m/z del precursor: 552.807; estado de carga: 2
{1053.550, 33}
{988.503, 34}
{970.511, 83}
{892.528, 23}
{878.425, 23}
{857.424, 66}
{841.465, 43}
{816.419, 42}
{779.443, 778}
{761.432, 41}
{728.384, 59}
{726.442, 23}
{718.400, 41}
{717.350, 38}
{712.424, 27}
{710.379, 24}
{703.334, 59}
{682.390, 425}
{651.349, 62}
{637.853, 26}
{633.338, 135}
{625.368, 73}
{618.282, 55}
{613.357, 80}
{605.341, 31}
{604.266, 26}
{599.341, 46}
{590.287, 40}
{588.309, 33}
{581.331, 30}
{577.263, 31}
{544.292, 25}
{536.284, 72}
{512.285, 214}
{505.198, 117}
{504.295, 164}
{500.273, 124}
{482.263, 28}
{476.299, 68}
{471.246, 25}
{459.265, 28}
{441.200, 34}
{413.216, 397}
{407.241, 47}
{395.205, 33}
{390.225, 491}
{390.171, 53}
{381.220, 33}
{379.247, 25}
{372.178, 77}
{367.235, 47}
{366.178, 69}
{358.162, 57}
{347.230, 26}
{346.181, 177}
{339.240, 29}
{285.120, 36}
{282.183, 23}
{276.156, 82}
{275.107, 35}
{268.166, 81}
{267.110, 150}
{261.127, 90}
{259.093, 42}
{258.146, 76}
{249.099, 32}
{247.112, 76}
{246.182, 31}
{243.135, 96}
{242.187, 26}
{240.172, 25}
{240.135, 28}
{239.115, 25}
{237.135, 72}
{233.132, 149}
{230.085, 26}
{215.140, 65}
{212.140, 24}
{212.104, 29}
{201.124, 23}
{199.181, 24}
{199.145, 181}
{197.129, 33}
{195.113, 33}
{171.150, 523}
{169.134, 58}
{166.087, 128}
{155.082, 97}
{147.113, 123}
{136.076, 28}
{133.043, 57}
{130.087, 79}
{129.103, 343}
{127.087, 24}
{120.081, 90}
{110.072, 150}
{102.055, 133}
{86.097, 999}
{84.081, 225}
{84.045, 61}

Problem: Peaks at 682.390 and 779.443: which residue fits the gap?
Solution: Between the peaks lies a gap of 97.053, matching proline (P), for which the residue mass is 97.053.

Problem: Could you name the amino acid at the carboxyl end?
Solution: Lysine (K).

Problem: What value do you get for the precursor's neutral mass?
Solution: That works out to 1103.599 Da: (m/z − 1.00728) × 2.

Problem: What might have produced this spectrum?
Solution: (pyro)-ELTPKM(ox)LFK
Posterior probability: 90%
Other possibilities: none found

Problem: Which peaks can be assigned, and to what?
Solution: 84.045 is a1, 84.081 is imm. K-17, 86.097 is imm. L/I, 102.055 is imm. E, 120.081 is imm. F, 129.103 is y1-18, 130.087 is y1-17, 147.113 is y1, 197.129 is a2, 390.225 is y6^2+, 471.246 is b8-17^2+, 536.284 is y4-18, 544.292 is parent-17^2+, 633.338 is internal PKM(ox)LF, 682.390 is y5, 779.443 is y6

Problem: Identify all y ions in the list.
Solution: y1, y5 and y6.